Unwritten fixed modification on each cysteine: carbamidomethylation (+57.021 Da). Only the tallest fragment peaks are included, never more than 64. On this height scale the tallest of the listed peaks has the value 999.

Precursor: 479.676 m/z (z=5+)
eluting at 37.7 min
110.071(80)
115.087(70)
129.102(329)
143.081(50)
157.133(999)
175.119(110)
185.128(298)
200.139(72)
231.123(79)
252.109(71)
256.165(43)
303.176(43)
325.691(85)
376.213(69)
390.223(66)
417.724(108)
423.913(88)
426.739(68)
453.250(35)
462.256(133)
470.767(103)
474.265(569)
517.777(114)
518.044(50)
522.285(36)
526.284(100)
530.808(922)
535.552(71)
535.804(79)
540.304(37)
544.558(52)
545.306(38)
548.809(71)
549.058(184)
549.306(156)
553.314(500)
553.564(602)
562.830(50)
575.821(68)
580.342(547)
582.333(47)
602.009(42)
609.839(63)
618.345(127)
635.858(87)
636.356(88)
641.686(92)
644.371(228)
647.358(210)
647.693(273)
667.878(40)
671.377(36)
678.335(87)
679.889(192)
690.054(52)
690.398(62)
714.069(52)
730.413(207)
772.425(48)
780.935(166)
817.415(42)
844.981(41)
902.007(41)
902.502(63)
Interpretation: AIAAKHNKTTAQVLIRFPMQR - confident, 99%
Mods: none
Monoisotopic mass: 2393.3478 Da
Explained intensity: 63%
Stretches of unproven order: A1-I2, F17-M19
Fragment annotation: 110.071: imm(H); 115.087: int AA-CO; 143.081: int AA; 157.133: a2; 175.119: y1; 185.128: b2; 200.139: int AK; 252.109: int HN; 256.165: b3; 303.176: y2; 417.724: y6^2+; 474.265: y7^2+; 530.808: y8^2+; 545.306: b11-H2O^2+; 580.342: y9^2+; 609.839: b12-NH3^2+; 618.345: b12^2+; 635.858: y10-NH3^2+; 636.356: y10-NH3^2+ iso1; 644.371: y10^2+; 647.358: y16^3+; 647.693: y16^3+ iso1; 667.878: b13^2+; 671.377: y11-NH3^2+; 678.335: y5; 679.889: y11^2+; 690.054: y17^3+; 730.413: y12^2+; 772.425: y13-NH3^2+; 780.935: y13^2+; 817.415: y6-NH3; 844.981: y14^2+; 902.007: y15^2+; 902.502: y15^2+ iso1

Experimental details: The sample was prepared from Homo sapiens. The digesting enzyme was trypsin. Fragmentation method: HCD.